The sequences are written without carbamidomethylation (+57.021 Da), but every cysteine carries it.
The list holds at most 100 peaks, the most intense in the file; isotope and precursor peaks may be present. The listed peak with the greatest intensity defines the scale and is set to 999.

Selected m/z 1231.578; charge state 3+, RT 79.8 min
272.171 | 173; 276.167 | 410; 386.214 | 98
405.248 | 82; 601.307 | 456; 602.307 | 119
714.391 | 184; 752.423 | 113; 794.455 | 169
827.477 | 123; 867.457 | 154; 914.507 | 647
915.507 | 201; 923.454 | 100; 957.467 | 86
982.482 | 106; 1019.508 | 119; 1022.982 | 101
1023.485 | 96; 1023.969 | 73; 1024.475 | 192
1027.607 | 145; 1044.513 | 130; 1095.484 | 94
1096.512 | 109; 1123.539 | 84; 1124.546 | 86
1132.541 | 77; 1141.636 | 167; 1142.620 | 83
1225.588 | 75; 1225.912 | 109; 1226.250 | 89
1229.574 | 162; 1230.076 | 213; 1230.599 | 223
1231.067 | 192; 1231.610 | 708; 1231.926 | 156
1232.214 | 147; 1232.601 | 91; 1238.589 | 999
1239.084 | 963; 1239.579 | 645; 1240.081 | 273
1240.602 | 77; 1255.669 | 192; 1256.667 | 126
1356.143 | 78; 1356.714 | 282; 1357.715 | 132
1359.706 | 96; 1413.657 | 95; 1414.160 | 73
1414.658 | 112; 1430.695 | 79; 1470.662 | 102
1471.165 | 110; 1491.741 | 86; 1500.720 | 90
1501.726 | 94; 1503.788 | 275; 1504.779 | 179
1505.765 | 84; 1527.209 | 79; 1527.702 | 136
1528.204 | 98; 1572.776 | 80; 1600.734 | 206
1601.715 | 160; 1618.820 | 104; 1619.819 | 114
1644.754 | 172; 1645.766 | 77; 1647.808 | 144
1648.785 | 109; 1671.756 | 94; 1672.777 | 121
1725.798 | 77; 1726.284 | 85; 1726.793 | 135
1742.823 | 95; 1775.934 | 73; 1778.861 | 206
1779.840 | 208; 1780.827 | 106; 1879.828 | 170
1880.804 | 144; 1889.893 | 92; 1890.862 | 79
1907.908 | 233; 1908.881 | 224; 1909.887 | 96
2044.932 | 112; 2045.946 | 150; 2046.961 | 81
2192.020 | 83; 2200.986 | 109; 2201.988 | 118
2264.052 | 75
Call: KLYSFLDDN[Deamidated]SFVAFHECDFTNNISLISQNPR - unlikely, 25%
Precursor neutral mass: 3691.712 Da
Peak labels:
mz,ion
272.171,y2
386.214,y3
405.248,b3
601.307,y5
602.307,y5+i
714.391,y6
752.423,b6
827.477,y7
867.457,b7
914.507,y8
915.507,y8+i
982.482,b8
1022.982,y17^2
1023.485,y17^2+i
1027.607,y9
1095.484,b18^2
1096.512,y18^2
1123.539,y19-17^2
1141.636,y10
1225.588,parent-18^3
1225.912,parent-18^3+i
1226.250,parent-18^3+2i
1255.669,y11
1256.667,y11+i
1356.143,y23^2
1356.714,y12
1357.715,y12+i
1413.657,y24^2
1414.160,y24^2+i
1414.658,y24^2+2i
1430.695,b12
1501.726,b13
1503.788,y13
1504.779,y13+i
1618.820,y14
1619.819,y14+i
1644.754,y28^2
1648.785,b14
1778.861,y15
1889.893,y16-18
1890.862,y16-17
1907.908,y16
2044.932,y17
2045.946,y17+i
2046.961,y17+2i
2192.020,y18

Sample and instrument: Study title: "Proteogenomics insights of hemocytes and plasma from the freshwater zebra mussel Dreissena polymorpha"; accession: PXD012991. The biological source of the sample is Dreissena polymorpha. The proteins had been digested by trypsin. Source instrument: Q Exactive.